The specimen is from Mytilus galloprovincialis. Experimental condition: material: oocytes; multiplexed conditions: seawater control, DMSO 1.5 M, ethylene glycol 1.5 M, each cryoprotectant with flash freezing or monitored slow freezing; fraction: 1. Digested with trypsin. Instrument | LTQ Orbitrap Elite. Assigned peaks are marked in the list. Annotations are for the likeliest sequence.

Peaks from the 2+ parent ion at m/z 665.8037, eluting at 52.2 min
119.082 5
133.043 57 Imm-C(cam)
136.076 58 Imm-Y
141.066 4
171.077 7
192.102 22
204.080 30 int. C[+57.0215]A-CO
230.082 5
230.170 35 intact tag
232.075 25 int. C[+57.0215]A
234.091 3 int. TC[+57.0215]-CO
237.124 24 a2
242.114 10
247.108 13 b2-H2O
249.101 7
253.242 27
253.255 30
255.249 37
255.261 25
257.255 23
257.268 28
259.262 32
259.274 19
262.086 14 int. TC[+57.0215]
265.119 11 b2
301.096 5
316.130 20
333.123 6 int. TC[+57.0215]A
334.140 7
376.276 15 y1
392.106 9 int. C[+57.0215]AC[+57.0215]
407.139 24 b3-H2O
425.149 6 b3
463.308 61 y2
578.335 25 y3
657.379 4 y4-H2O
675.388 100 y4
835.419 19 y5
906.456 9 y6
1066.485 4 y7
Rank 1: YTC[+57.0215]AC[+57.0215]PDSK[+229.1629]
Estimated probability: 0.99
Alternative assignments: none found
PTMs: carbamidomethylation on C3, carbamidomethylation on C5 and a TMT 6/10/11-plex tag on K9; Error: +2.4 ppm; Explained intensity: 64%; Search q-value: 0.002; Precursor neutral mass: 1329.593 Da; Order not fixed by the main ion series: Y1-T2